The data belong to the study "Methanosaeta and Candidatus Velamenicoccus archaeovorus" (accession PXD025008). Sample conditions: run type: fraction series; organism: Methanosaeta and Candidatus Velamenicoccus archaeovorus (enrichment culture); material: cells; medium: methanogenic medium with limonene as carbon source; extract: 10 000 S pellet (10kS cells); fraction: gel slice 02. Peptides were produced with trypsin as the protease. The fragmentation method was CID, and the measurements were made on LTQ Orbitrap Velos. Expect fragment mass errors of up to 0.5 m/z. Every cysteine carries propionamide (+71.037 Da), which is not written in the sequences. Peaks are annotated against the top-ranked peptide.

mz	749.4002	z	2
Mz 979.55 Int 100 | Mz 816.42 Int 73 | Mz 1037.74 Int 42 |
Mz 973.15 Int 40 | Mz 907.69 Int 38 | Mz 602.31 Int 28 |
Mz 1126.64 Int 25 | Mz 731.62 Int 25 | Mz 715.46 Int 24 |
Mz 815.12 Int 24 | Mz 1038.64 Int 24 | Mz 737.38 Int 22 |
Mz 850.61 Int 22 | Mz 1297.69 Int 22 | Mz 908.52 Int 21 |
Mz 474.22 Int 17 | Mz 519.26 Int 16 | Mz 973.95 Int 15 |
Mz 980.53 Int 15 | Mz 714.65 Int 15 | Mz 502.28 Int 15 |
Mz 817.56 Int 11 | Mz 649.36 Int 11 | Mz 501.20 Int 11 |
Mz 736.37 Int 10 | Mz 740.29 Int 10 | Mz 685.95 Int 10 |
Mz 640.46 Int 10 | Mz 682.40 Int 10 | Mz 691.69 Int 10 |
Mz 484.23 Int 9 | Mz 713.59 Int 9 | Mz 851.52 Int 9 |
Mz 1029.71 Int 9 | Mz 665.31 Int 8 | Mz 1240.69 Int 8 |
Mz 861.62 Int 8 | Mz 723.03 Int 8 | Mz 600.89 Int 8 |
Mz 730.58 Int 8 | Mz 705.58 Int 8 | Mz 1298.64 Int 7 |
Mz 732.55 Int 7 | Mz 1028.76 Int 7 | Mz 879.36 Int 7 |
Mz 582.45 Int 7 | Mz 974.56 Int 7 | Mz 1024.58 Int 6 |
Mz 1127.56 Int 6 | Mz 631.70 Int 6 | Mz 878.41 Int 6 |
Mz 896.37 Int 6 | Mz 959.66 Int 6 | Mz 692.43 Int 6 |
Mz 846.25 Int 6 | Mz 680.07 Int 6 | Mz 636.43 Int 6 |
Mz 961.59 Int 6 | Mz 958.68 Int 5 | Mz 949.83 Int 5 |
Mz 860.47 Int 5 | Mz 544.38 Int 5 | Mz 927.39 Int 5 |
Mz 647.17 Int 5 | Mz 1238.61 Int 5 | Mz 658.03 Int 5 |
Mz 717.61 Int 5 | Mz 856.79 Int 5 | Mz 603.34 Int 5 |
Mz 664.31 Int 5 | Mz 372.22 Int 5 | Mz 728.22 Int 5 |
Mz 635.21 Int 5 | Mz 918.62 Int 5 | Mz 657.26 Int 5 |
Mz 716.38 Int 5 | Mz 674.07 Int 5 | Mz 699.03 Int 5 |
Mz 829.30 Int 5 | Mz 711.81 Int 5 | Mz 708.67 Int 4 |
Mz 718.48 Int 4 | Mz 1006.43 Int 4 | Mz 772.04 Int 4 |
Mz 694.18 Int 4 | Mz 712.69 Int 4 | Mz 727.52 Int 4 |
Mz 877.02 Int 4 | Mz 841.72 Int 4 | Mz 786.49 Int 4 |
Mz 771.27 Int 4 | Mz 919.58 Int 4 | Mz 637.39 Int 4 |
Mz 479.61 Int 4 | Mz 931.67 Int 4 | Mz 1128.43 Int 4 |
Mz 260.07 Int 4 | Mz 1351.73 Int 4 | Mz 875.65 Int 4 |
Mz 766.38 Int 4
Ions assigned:
  474.22 y4
  602.31 y5
  715.46 y6
  816.42 y7
  979.55 y8
  1126.64 y9
  1240.69 y10
  1297.69 y11
  649.36 y11^2
  372.22 b4
  519.26 b5
  682.40 b6
  896.37 b8
  1024.58 b9
  1238.61 b11
  1351.73 b12
  961.59 y8-H2O
  640.46 y11-H2O^2
  501.20 b5-H2O
  502.28 b5-NH3
  664.31 b6-H2O
  665.31 b6-NH3
  766.38 b7-NH3
  878.41 b8-H2O
  879.36 b8-NH3
  1006.43 b9-H2O
  740.29 precursor-H2O^2
  603.34 y5+i
  716.38 y6+i
  817.56 y7+i
  980.53 y8+i
  1127.56 y9+i
  1298.64 y11+i
First choice: SLGNFYTIQDVLK
Confidence in the match: 0.99
Mods: none
Molecular formula: C69H108N16O21
Calculated mass: 1496.7875 Da
Precursor mass error: -1.1 ppm
Explained intensity: 45%
Backbone bonds with an ion: 10 of 12
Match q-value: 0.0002
Observed mass: 1496.786 Da
Order not fixed by the main ion series: S1-L2, D10-V11